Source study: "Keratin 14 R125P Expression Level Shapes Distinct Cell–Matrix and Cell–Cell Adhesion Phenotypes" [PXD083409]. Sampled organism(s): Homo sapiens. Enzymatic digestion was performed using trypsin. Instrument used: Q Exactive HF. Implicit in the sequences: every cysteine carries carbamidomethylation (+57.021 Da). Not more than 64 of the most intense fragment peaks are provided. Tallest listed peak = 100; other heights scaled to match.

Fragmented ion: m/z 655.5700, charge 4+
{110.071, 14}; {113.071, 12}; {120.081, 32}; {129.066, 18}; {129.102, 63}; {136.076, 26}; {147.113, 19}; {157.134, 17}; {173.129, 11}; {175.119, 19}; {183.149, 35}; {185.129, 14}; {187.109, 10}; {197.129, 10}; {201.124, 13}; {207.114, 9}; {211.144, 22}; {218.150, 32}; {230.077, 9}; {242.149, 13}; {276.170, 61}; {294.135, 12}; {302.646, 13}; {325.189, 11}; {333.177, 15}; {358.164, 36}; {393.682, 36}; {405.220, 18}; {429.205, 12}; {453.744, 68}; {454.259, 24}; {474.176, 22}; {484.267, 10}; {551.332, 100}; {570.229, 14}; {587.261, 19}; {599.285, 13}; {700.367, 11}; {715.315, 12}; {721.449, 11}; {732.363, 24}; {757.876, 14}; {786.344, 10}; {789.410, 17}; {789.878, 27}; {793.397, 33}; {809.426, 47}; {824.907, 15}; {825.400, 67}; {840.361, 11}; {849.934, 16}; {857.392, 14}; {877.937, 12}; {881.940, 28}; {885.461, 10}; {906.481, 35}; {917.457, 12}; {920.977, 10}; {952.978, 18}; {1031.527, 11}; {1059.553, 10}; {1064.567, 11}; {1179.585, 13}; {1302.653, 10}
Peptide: QCANLQAAIADAEQ[+0.9840]RGEM[+15.9949]ALKDAK (medium, 70%); else QCANLQAAIADAEQR[+0.9840]GEM[+15.9949]ALKDAK (very low, 10%)
The fragments leave the site open.
Measured neutral mass: 2618.251 Da
Peak labels for the leading candidate:
| m/z | ion |
|---|---|
| 147.113 | y1 |
| 218.150 | y2 |
| 333.177 | y3 |
| 732.363 | y13^2 |
| 789.878 | y14^2 |
| 825.400 | y15^2 |
| 881.940 | y16^2 |
| 917.457 | y17^2 |
| 952.978 | y18^2 |
| 474.176 | b4 |
| 587.261 | b5 |
| 715.315 | b6 |
| 857.392 | b8 |
| 129.102 | y1-H2O |
| 201.124 | y2-NH3 |
| 700.367 | y13-CH4SO^2 |
| 757.876 | y14-CH4SO^2 |
| 793.397 | y15-CH4SO^2 |
| 849.934 | y16-CH4SO^2 |
| 885.461 | y17-CH4SO^2 |
| 920.977 | y18-CH4SO^2 |
| 570.229 | b5-NH3 |
| 840.361 | b8-NH3 |